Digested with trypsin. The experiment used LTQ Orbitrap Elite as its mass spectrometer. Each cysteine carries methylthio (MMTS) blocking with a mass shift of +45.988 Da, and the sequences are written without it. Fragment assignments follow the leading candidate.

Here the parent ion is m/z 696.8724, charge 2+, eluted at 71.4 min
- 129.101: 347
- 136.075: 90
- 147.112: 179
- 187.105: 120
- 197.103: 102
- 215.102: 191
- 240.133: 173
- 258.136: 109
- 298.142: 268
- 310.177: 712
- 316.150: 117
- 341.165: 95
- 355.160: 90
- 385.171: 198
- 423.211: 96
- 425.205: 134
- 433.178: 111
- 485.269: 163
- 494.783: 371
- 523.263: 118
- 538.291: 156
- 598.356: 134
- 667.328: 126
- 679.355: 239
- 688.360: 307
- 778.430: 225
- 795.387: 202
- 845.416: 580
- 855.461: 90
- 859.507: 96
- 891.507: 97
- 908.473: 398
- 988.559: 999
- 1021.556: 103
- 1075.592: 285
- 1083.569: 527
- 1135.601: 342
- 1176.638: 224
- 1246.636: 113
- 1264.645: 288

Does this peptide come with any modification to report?
The answer is no.

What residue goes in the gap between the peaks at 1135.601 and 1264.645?
It works out to 129.044, which fits glutamate (E) (residue mass 129.043).

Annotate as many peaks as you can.
- 129.101: y1-H2O
- 136.075: Imm-Y
- 147.112: y1
- 240.133: b2-H2O
- 310.177: y2
- 355.160: b3-NH3
- 425.205: y3
- 485.269: b4
- 538.291: y4
- 598.356: b5
- 667.328: y5
- 688.360: precursor-NH3^2
- 795.387: y6
- 855.461: b7
- 908.473: y7
- 1021.556: y8
- 1083.569: b9
- 1135.601: y9
- 1246.636: b10
- 1264.645: y10

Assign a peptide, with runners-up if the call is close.
1) KENIIQELDYK (very strong)

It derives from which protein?
Uncharacterized protein (POCTA_138.1.T0670302, A0A8S1VMF5, Paramecium octaurelia), residues 120 to 130.

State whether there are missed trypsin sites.
The number of missed sites is 1: after K1.